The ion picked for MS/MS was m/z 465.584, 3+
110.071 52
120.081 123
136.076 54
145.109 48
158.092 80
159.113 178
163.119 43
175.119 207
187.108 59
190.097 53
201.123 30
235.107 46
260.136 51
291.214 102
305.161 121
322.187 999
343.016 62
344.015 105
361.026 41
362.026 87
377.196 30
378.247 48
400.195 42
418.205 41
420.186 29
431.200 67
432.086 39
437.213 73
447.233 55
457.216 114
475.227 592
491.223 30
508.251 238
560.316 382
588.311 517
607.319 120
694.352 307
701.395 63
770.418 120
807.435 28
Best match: (itraq4)-N(deam)GTGLLSVADFR
Probability correct: 99%
Modifications: an iTRAQ 4-plex tag on the N-terminus and deamidation on N1 | Formula: C58[13C]3H99N16[15N]O20 | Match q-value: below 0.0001 | From protein: EF-hand calcium-binding domain-containing protein 6 (Efcab6, Q6P1E8) | Location: 1464-1475 | Taxon: Mus musculus | Precursor neutral mass: 1393.730 Da
Fragment matches:
322.187 y2
475.227 b4
588.311 b5
560.316 a5
694.352 y6
508.251 y4
175.119 y1
159.113 internal SV-28
120.081 Imm-F
305.161 y2-17
607.319 y5
770.418 b7-18
457.216 b4-18
158.092 y1-17
437.213 y3
701.395 b6
187.108 internal SV
447.233 a4
260.136 b1
145.109 tag ion
400.195 b3-18
418.205 b3
201.123 internal LS
491.223 y4-17
420.186 y3-17
807.435 y7

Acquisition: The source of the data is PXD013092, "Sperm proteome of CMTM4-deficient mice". Source species: Mus musculus. The sample: material: sperm; itraq mix: Cmtm4 knockout and wild type. The proteins underwent trypsin digestion. MS/MS acquired on Q Exactive.